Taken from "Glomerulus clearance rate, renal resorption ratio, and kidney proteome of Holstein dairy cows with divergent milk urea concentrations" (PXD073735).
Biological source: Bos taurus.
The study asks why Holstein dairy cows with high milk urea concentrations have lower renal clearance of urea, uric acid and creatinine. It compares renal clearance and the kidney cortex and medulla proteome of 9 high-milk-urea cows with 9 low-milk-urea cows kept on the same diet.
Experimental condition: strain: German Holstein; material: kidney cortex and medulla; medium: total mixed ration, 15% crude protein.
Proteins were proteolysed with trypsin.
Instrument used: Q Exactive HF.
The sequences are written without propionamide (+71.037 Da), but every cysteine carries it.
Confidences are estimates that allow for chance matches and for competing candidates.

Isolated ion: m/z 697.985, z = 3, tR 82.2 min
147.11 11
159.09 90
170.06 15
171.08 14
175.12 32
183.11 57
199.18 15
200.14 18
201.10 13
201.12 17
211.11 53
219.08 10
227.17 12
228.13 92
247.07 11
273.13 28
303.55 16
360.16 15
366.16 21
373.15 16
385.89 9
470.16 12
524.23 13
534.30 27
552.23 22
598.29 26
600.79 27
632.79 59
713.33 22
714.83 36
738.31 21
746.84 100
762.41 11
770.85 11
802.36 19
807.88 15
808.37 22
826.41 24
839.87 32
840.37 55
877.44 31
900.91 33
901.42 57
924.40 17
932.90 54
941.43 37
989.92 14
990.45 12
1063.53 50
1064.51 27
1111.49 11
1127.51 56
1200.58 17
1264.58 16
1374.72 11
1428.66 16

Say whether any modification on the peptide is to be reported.
Yes. Modification list: oxidation on M13.

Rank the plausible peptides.
  LNWGEPMHWDLDM[Oxidation]YIR	0.99

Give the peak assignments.
746.84 = y11²⁺, 228.13 = b2, 159.09 = imm. W, 632.79 = y9²⁺, 901.42 = y14-CH4SO²⁺+i, 1127.51 = y8, 840.37 = y13²⁺+i, 932.90 = y14²⁺, 211.11 = b2-NH3, 941.43 = y7, 714.83 = y11-CH4SO²⁺, 900.91 = y14-CH4SO²⁺, 175.12 = y1, 839.87 = y13²⁺, 877.44 = y7-CH4SO, 534.30 = y4-CH4SO, 600.79 = y9-CH4SO²⁺, 598.29 = y4, 826.41 = y6, 713.33 = y5, 808.37 = y13-CH4SO²⁺+i, 366.16 = PMH internal, 802.36 = y12-H2O²⁺, 200.14 = a2, 1200.58 = y9-CH4SO, 924.40 = y7-NH3, 373.15 = WGE internal, 1264.58 = y9, 807.88 = y13-CH4SO²⁺, 989.92 = y15²⁺, 762.41 = y6-CH4SO

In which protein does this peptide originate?
NADH dehydrogenase [ubiquinone] 1 beta subcomplex subunit 8, mitochondrial (NDUFB8, Q02372), residues 99 to 114.